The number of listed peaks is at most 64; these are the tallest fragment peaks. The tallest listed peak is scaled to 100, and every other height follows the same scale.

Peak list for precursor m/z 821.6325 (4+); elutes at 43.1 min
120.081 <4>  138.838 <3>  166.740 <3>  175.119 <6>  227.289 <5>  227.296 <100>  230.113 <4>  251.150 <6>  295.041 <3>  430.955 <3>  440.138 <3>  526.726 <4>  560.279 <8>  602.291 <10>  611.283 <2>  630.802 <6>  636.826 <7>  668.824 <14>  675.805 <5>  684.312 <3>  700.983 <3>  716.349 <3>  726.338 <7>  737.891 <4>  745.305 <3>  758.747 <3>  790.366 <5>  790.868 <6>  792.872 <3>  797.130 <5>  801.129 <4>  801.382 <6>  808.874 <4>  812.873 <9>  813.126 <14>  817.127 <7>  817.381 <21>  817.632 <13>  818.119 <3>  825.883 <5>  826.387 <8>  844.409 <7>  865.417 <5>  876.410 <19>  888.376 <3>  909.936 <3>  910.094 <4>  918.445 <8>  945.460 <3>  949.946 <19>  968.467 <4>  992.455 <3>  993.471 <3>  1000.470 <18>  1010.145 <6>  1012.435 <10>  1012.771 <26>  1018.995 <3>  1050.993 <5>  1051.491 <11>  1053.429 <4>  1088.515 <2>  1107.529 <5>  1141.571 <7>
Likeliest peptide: QEEGLHAGTM(ox)LTTFTAQDPDRYM(ox)QQNIR, fairly confident, 90%
Modified residues: oxidation on M10 and oxidation on M23
Formula: C137H215N41O49S2
Calculated mass: 3282.5034 Da
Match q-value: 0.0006
From protein: Cadherin-2 (CDH2, P19022)
Location: 506-533
Residues whose order the peaks leave open: Q1-M10, P19-R21, Y22-I27
Ions assigned:
| m/z | ion |
|---|---|
| 817.381 | b15++ |
| 876.410 | y14++ |
| 949.946 | y15++ |
| 1000.470 | y16++ |
| 668.824 | y10++ |
| 1051.491 | y17++ 13C |
| 826.387 | y13++ 13C |
| 726.338 | y11++ |
| 844.409 | y14-CH4SO++ |
| 636.826 | y10-CH4SO++ |
| 817.127 | prec-H2O++++ |
| 790.868 | y12++ 13C |
| 175.119 | y1+ |
| 790.366 | y12++ |
| 1107.529 | y18++ |
| 825.883 | y13++ |
| 1050.993 | y17++ |
| 230.113 | a2+ |
| 968.467 | y7+ |
| 120.081 | imm F |
| 526.726 | b10-H2O++ |
| 808.874 | b15-NH3++ |
| 1053.429 | b10-NH3+ |
| 1018.995 | y17-CH4SO++ |
| 684.312 | b13-H2O++ |

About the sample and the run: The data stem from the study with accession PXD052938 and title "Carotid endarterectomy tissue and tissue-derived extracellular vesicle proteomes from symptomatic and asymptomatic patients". Material from Homo sapiens was analysed. The protein sample was treated with trypsin for digestion. Spectra from Orbitrap Exploris 480, fragmentation method HCD.